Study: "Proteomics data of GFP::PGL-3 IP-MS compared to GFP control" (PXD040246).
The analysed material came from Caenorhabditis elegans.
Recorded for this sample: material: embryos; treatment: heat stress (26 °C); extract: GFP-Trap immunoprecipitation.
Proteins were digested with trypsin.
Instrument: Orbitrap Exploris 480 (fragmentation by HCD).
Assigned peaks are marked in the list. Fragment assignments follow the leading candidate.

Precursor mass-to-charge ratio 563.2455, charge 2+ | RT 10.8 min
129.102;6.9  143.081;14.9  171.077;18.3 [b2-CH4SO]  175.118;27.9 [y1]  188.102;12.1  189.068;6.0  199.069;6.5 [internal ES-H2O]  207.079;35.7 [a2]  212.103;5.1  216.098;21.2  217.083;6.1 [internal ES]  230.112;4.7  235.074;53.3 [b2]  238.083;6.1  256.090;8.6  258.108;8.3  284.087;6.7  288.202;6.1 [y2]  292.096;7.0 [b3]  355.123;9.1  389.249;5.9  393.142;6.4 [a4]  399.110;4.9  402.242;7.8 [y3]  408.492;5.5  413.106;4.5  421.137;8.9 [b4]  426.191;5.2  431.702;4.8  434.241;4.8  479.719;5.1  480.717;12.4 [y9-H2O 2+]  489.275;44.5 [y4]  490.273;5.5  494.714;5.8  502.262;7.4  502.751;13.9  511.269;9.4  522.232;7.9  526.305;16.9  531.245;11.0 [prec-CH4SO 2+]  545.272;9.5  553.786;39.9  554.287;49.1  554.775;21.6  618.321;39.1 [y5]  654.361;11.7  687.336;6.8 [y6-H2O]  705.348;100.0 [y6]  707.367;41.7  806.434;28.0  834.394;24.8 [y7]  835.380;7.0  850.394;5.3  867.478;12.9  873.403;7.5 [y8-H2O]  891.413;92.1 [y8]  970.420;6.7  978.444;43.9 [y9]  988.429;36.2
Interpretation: M[Oxidation]SGESESNLR
ID confidence: 0.99
Modified residues: oxidation on M1
Formula: C42H72N14O20S
Precursor error: -0.3 ppm
Share of listed intensity explained: 54%
Backbone bonds with an ion: 9 of 9